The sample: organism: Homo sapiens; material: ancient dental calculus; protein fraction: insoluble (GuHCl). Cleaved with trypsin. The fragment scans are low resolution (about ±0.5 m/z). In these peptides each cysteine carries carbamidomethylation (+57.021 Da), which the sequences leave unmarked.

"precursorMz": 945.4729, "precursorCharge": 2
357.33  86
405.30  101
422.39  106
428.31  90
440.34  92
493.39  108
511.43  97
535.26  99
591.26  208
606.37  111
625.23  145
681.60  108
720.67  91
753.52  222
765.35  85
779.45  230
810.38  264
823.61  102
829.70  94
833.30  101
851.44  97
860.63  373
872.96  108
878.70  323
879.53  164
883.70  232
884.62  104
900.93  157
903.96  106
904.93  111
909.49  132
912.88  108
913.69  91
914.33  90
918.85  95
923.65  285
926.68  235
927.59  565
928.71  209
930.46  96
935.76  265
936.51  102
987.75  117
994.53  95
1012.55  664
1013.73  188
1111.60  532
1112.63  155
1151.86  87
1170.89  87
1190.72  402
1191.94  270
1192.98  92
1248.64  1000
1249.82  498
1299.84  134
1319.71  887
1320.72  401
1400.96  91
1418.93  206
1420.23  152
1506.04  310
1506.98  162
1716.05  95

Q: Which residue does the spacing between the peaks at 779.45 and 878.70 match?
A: Spacing 99.25 -> valine (V), residue mass 99.07.

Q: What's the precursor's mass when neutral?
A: 1888.931 Da. Working: subtract the proton mass 1.00728 from the m/z, then multiply by 2.

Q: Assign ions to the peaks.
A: a4 357.33 | y4 591.26 | y9 2+ 625.23 | y5 720.67 | y12 2+ 753.52 | b8 779.45 | y14 2+ or b9-H2O 860.63 | b9 878.70 | b9 M+1 879.53 | y6 883.70 | y6 M+1 884.62 | precursor-H2O 2+ 936.51 | y7-H2O 994.53 | y7 1012.55 | y7 M+1 1013.73 | y8 1111.60 | y8 M+1 1112.63 | b11 1170.89 | y9 1248.64 | y9 M+1 1249.82 | b12 1299.84 | y10 1319.71 | y10 M+1 1320.72 | b13 1400.96 | y11 1418.93 | y12 1506.04 | y12 M+1 1506.98 | b15 1716.05

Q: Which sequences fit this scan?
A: GITISVAHVEYETWER (confidence 99%)

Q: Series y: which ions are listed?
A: y4, y5, y6, y7, y8, y9, y10, y11 and y12.

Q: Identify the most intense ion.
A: m/z 1248.64 represents y9, namely the last 9 residues (HVEYETWER), charge 1+.